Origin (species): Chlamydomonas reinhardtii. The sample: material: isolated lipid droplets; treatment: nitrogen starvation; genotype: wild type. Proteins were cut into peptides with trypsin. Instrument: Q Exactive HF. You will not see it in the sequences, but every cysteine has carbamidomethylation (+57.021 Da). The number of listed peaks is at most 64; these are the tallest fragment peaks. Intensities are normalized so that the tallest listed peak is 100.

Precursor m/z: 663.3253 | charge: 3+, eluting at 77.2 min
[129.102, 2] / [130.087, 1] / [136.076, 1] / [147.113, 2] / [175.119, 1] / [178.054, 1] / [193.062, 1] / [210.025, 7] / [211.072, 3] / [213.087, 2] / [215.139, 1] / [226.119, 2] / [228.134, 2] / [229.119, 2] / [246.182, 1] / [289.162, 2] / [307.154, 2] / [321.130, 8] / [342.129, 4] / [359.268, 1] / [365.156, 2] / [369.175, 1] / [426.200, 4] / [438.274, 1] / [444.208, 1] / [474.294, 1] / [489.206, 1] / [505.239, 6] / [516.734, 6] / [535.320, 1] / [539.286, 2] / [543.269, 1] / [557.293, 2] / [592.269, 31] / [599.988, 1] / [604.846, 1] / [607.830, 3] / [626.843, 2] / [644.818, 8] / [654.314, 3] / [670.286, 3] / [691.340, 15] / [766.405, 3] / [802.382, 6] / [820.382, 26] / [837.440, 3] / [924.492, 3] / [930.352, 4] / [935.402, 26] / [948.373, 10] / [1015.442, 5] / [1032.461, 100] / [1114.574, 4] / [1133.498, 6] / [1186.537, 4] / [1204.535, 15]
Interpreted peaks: 175.119 [y1+]; 213.087 [internal-PD]; 226.119 [b3-H2O+]; 228.134 [internal-VQ]; 229.119 [internal-VE]; 289.162 [y2+]; 342.129 [internal-PDE]; 426.200 [b5-H2O+]; 444.208 [b5+]; 505.239 [y4+]; 516.734 [y9++]; 539.286 [b6-H2O+]; 557.293 [b6+]; 592.269 [y5+]; 691.340 [y6+]; 766.405 [b8-H2O+]; 820.382 [y7+]; 837.440 [b9-H2O+]; 935.402 [y8+]; 1015.442 [y9-NH3+]; 1032.461 [y9+]; 1133.498 [y10+]; 1186.537 [y11-H2O+]; 1204.535 [y11+]
Best match: GSVEAIVQATPDEVSSENR, probability 0.99
Monoisotopic mass: 1986.9494 Da
Mass error: +2.3 ppm
Matched intensity: 75%
Backbone bonds with an ion: 12 of 18
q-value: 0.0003
From protein: Chlorophyll a-b binding protein CP29 (Lhcb4, Q93WD2)
Measured neutral mass: 1986.954 Da